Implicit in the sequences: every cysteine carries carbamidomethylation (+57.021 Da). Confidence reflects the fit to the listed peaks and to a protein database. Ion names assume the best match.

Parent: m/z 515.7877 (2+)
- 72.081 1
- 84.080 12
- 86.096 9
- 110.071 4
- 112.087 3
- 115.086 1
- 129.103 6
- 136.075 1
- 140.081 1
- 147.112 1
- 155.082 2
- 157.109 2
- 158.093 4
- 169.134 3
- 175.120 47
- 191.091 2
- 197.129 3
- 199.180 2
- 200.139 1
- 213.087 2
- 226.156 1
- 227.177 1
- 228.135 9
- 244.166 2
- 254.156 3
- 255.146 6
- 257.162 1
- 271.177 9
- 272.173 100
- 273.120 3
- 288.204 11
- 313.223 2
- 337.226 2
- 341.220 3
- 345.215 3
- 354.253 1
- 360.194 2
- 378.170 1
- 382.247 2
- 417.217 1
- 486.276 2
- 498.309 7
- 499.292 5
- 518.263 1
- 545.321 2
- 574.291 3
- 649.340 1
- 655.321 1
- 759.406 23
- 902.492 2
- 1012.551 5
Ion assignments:
175.120 → y1
272.173 → y2
649.340 → y5
382.247 → b4
759.406 → b7
157.109 → y1-H2O
158.093 → y1-NH3
255.146 → y2-NH3
354.253 → a4
155.082 → int. GP
169.134 → int. PV-CO
197.129 → int. PV
213.087 → int. DP
360.194 → int. PVY
378.170 → int. YVD
417.217 → int. GPVY
574.291 → int. PVYVD
72.081 → imm(V)
84.080 → imm(K-NH3)
112.087 → imm(R-NH3)
136.075 → imm(Y)
Leading candidate: KGPVYVDPR (confidence 0.99)
Modifications: none | Share of listed intensity explained: 68% | Bond coverage: 3 of 8 | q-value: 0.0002 | Protein: DUF5129 domain-containing protein (SRIMR7_04930, A0ABY3YVE8) | Taxon: Streptomyces rimosus | Residues whose order the peaks leave open: K1-V4, Y5-D7

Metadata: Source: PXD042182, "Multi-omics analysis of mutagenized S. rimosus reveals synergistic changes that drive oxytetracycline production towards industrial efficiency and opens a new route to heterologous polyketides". Material from Streptomyces rimosus subsp. rimosus was analysed. Sample conditions: material: cells. Cleaved with trypsin. Data were collected on Q Exactive HF. Fragment m/z values are singly charged equivalents where a charge could be assigned, and as recorded otherwise.